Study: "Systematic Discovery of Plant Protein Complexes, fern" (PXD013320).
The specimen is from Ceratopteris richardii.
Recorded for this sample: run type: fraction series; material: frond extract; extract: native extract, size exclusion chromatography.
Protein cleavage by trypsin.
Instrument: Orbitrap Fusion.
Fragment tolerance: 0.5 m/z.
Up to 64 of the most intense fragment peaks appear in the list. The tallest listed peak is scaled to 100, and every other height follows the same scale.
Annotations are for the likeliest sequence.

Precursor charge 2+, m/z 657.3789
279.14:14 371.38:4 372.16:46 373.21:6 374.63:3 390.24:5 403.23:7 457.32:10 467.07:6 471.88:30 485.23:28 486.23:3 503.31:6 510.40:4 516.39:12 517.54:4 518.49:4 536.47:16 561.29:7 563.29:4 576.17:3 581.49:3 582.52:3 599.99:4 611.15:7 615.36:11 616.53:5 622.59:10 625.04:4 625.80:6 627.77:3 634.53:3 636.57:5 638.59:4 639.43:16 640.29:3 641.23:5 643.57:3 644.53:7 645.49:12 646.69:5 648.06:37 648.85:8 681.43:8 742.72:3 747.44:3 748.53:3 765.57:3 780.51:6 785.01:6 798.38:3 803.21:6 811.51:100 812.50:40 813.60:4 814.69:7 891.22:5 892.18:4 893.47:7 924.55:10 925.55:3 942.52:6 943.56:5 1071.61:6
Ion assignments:
y(4): 403.23
y(5) +I: 516.39
y(6) +V: 615.36
y(8) +PV: 811.51
y(9) +L: 924.55
y(10) +M[+15.9949]: 1071.61
y(10)(2+): 536.47
b(3) +EIM[+15.9949]: 390.24
b(4) +L: 503.31
b(7) +PVV: 798.38
b(3)-H2O: 372.16
b(4)-H2O: 485.23
b(6)-H2O: 681.43
b(7)-H2O: 780.51
b(8)-H2O: 893.47
parent-H2O(2+): 648.06
b(3)-H2O iso1: 373.21
b(4)-H2O iso1: 486.23
y(5) iso1: 517.54
y(6) iso1: 616.53
y(8) iso1: 812.50
y(9) iso1: 925.55
Candidate peptides:
  EIM[+15.9949]LPVVINAAK, 99%
PTMs: oxidation on M3; Bonds covered: 6 of 11; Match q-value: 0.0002; Source protein: Phosphatase PP2A regulatory subunit A/Splicing factor 3B subunit 1-like HEAT repeat domain-containing protein (KP509_12G057300, A0A8T2TJB9); Location: 530-541; Organism: Ceratopteris richardii